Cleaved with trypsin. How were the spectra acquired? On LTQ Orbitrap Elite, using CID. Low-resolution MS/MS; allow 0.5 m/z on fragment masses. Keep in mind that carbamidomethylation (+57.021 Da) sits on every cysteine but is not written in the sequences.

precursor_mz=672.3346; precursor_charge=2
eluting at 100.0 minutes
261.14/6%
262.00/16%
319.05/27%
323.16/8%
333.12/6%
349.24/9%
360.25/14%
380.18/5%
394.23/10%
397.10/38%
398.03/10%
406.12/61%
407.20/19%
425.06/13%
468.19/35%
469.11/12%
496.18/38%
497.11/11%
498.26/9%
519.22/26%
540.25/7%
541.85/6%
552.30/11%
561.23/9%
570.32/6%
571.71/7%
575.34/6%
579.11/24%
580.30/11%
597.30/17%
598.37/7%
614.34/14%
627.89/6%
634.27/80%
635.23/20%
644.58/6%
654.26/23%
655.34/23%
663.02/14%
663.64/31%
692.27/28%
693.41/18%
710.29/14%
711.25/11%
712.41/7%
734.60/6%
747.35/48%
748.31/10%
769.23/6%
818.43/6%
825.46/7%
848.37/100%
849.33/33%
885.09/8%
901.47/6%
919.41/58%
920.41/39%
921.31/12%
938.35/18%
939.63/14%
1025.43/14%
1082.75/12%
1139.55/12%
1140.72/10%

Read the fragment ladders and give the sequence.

For the precursor at m/z 672.3346 in charge state 2+, the neutral mass is 1342.655 Da.

Reading from the C-terminal end, the y series starts at water plus a proton (19.018):
y? 319.05: +300.03 = possibly H + Y, or N + W (order not shown)
y? 406.12: +87.07 = S
y? 519.22: +113.10 = L/I
y? 634.27: +115.05 = D
y? 747.35: +113.08 = L/I
y? 848.37: +101.02 = T
y? 919.41: +71.04 = A
y? 1139.55: +220.14 = possibly G + Y (order not shown)
Whole peptide (MH+) minus the last y ion: 204.11 = possibly F + G, or G + M(+15.99) (order not shown)

b ladder (N-terminus first), start = proton (1.007):
b? 262.00: +260.99 = possibly C(+57.02) + T, or F + N, or M(+15.99) + N (order not shown)
b? 425.06: +163.06 = Y
b? 496.18: +71.12 = A
b? 597.30: +101.12 = T
b? 710.29: +112.99 = L/I
b? 825.46: +115.17 = D
b? 938.35: +112.89 = L/I
b? 1025.43: +87.08 = S
Remainder from the last b ion to MH+ minus water: 300.22 = possibly H + Y, or N + W (order not shown)

Joining the ladders at b 262.00 and y 1139.55: 56.88 = G

So far the sequence reads (204.11 Da)GYATLDLS(300.03 Da), with masses in place of the unread parts. Leu and Ile weigh the same, so both are written L.

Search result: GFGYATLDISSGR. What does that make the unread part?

204.11 Da is GF, whose residues add up to 204.090.
300.03 Da is SGR, whose residues add up to 300.155.
Calculated mass 1342.652 Da; observed 1342.655 Da.

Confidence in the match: secure, 99%
Ions assigned: b3 (262.00); y3 (319.05); a4 (397.10); y4 (406.12); b4 (425.06); a5 (468.19); b5 (496.18); b5 isotope (497.11); y5 (519.22); y10^2 (541.85); y11^2 (570.32); b6-18 (579.11); b6-18 isotope (580.30); b6 (597.30); b6 isotope (598.37); y6 (634.27); y6 isotope (635.23); parent-18^2 (663.64); b7-18 (692.27); b7 (710.29); y7 (747.35); y7 isotope (748.31); b8 (825.46); y8 (848.37); y8 isotope (849.33); y9-18 (901.47); y9 (919.41); y9 isotope (920.41); b9 (938.35); b10 (1025.43); y11 (1139.55); y11 isotope (1140.72)